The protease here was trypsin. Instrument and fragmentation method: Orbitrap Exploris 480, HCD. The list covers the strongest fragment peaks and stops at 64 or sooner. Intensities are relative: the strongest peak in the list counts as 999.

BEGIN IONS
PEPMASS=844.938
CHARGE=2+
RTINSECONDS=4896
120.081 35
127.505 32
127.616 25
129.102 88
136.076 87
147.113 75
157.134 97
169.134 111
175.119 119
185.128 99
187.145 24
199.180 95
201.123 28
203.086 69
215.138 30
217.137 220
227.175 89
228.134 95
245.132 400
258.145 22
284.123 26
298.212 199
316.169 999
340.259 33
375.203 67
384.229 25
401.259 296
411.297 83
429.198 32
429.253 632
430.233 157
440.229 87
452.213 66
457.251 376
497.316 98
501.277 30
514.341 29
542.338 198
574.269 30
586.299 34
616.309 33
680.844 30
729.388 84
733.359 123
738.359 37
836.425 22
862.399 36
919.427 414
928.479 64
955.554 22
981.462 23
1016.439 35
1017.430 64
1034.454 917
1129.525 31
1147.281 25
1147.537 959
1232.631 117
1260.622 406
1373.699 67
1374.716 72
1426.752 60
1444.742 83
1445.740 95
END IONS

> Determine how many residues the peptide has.
The peptide has 15 residues.

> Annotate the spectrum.
y1 175.119, y4 457.251, y5 586.299, y6 733.359, y7 862.399, y8 919.427, y9 1034.454, y10 1147.537, y10 2+ 574.269, y11 1260.622, y12 1373.699, y13 1444.742, b2 245.132, b3 316.169, b4 429.253, b5 542.338, b11 1232.631, y4-NH3 440.229, y9-H2O 1016.439, y9-NH3 1017.430, y10-H2O 1129.525, a2 217.137, a4 401.259, a5 514.341, prec-NH3 2+ 836.425, int(AL-CO) 157.134, int(AL) 185.128, int(LI-CO) 199.180, int(MA) 203.086, int(LI) 227.175, int(EPG) 284.123, int(ALI) 298.212, int(LII) 340.259, int(ALII) 411.297, imm(F) 120.081, y13 isotope 1445.740

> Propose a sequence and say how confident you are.
IMALIIN(+0.98)GEFEPGQR [very high, 99%]

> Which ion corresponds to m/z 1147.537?
The ion at m/z 1147.537 is y10, corresponding to the last 10 residues (INGEFEPGQR), charge 1+.

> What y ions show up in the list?
y1, y4, y5, y6, y7, y8, y9, y10, y11, y12 and y13.

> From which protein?
Transcriptional regulator, GntR family (Pden_4995, A1BC11), residues 45 to 59.